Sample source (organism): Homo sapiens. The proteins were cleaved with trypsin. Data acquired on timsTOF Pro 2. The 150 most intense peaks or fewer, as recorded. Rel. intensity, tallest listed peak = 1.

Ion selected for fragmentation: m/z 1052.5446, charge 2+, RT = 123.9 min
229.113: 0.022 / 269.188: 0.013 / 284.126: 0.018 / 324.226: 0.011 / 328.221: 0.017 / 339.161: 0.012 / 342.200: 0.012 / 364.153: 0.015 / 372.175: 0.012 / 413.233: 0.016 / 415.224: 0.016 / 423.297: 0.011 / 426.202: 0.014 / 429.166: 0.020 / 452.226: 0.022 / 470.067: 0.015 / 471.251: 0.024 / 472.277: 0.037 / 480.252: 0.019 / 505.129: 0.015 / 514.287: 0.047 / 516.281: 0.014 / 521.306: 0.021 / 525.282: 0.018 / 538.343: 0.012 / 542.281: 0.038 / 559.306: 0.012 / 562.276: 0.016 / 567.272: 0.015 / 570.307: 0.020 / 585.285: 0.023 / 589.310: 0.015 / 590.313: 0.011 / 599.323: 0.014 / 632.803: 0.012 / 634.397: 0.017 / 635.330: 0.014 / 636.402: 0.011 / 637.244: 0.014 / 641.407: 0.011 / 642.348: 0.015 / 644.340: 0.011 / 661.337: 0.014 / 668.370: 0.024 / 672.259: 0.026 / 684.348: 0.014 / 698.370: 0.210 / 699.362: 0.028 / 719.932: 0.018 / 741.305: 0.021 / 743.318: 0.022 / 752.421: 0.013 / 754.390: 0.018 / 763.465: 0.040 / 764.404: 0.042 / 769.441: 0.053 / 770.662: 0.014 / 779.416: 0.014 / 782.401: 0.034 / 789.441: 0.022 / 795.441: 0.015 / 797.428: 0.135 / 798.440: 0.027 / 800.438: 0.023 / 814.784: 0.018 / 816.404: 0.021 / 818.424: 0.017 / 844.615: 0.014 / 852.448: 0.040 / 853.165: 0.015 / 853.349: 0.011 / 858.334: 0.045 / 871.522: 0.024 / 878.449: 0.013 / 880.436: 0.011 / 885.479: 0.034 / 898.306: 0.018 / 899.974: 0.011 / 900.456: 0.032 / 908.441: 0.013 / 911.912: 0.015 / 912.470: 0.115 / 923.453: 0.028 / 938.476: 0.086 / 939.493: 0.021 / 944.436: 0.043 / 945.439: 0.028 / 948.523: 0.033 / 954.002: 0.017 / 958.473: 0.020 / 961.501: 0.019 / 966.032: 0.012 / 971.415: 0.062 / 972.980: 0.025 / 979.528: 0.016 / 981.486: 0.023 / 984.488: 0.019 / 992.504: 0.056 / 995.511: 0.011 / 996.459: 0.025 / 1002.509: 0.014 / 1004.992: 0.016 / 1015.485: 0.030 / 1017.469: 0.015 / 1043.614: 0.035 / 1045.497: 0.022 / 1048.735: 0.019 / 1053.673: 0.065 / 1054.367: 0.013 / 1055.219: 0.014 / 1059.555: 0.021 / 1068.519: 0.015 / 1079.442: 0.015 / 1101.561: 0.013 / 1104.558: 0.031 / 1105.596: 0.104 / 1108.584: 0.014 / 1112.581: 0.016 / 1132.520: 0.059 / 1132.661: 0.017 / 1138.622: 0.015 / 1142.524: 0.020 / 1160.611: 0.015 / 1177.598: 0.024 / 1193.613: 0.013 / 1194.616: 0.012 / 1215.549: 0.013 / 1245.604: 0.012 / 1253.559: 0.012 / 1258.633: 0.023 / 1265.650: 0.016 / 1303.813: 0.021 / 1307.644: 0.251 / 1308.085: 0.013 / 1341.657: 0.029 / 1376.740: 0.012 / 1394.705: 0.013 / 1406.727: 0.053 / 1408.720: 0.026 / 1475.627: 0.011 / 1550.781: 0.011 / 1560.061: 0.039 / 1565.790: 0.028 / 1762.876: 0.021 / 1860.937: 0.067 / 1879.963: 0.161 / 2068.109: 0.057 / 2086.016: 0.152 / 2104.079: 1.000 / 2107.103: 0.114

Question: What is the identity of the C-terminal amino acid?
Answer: That is lysine (K).

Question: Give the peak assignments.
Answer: 521.306 is y(4)+; 634.397 is y(5)+ +I; 878.449 is y(7)+ +DE; 992.504 is y(8)+ +N; 1105.596 is y(9)+ +L; 1307.644 is y(11)+ +DS; 1406.727 is y(12)+ +V; 1762.876 is y(15)+ +EAK(+27.99); 938.476 is y(16)++ +L; 342.200 is b(3)+ +VEL; 471.251 is b(4)+ +E; 542.281 is b(5)+ +A; 698.370 is b(6)+ +K(+27.99); 797.428 is b(7)+ +V; 912.470 is b(8)+ +D; 1112.581 is b(10)+ +SL; 1341.657 is b(12)+ +ND; 779.416 is b(7)-H2O+; 981.486 is b(9)-H2O+; 1565.790 is b(14)-H2O+; 514.287 is a(5)+; 769.441 is a(7)+; 2104.079 is parent+; 372.175 is int ELE

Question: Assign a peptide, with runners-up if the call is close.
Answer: VELEAK(+27.99)VDSLNDEINFLK 90%